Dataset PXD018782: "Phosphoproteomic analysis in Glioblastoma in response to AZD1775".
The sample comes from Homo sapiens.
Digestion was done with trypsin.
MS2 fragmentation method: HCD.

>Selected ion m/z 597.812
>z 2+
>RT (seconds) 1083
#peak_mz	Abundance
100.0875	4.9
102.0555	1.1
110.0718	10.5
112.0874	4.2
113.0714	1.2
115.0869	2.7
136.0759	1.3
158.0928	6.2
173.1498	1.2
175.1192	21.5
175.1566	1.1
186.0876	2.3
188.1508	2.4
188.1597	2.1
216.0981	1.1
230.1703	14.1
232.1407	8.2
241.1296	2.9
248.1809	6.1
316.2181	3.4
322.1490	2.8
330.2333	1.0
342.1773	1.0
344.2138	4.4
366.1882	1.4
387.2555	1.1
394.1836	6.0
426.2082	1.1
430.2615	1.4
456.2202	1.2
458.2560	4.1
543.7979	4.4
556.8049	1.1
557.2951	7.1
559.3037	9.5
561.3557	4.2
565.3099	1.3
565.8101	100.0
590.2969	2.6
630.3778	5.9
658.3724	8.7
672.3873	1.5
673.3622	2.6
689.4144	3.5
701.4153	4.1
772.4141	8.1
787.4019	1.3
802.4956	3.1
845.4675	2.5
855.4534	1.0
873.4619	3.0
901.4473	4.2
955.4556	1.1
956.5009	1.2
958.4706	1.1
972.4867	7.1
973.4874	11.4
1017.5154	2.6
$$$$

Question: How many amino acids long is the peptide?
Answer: Residues: 8.

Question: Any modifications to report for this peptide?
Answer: Yes, the peptide is modified: a TMT 6/10/11-plex tag on the N-terminus and oxidation on M7.

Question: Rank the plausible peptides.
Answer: (+229.16)-NNTVNTM(+15.99)R
Chance of being right: 0.99

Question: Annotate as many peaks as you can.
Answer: imm(R-NH3) at 112.0874, y1-NH3 at 158.0928, y1 at 175.1192, cleaved tag at 230.1703, a1 at 316.2181, b1 at 344.2138, y7++ at 426.2082, a2 at 430.2615, b2 at 458.2560, b3 at 559.3037, p-CH4SO++ at 565.8101, a4 at 630.3778, b4 at 658.3724, y6-CH4SO at 673.3622, b5 at 772.4141, y7-CH4SO at 787.4019, a6 at 845.4675, b6-H2O at 855.4534, b6 at 873.4619, b7-CH4SO at 956.5009

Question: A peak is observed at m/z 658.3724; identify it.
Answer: The peak at m/z 658.3724 is the ion b4, which here means the first 4 residues (NNTV), charge 1+.

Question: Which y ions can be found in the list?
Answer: y1 and y7.

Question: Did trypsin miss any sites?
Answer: Count: 0.

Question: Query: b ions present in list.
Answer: b1, b2, b3, b4, b5 and b6.